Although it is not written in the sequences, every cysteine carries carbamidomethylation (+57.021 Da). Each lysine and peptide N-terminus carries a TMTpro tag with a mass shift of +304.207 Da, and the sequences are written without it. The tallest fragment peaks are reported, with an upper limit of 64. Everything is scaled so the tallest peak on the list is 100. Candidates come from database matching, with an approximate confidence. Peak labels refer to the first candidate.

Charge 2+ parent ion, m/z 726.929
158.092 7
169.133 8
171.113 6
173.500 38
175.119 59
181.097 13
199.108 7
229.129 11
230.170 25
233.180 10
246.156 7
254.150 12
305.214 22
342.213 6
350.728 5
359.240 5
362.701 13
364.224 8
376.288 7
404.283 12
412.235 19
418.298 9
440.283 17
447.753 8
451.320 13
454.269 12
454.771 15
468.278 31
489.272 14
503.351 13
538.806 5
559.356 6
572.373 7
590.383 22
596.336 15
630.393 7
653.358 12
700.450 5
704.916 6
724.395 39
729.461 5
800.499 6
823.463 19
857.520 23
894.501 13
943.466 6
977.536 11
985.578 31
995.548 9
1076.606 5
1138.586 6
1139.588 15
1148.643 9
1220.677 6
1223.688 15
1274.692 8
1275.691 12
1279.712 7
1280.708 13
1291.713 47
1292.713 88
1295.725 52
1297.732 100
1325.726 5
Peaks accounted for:
175.119 → y1
724.395 → b4
468.278 → b1
985.578 → y10
857.520 → y9
305.214 → tag ion
823.463 → b5
440.283 → a1
596.336 → b2
894.501 → b6
653.358 → b3
977.536 → b7-18
229.129 → y2-17
995.548 → b7
246.156 → y2
630.393 → y6
158.092 → y1-17
559.356 → y5
800.499 → y8
342.213 → y3-17
1076.606 → b8-18
729.461 → y7
359.240 → y3
Assignment: YQGAVATVIAR - 0.99
Modifications: only the fixed ones
Formula: C59[13C]7H110N16[15N]2O18
Theoretical neutral mass: 1451.8421 Da
From protein: Membrane-associated phosphatidylinositol transfer protein 1 (Pitpnm1, Q5U2N3)
Position in protein: 528-538
Protein's organism: Rattus norvegicus

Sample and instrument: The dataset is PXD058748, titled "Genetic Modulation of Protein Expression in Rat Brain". Sampled organism(s): Rattus norvegicus. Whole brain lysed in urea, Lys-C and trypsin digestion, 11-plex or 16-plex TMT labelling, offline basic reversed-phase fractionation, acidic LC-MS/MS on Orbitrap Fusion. Conditions of this sample: material: whole brain. The protein sample was treated with trypsin for digestion. Acquired on Orbitrap Fusion with HCD.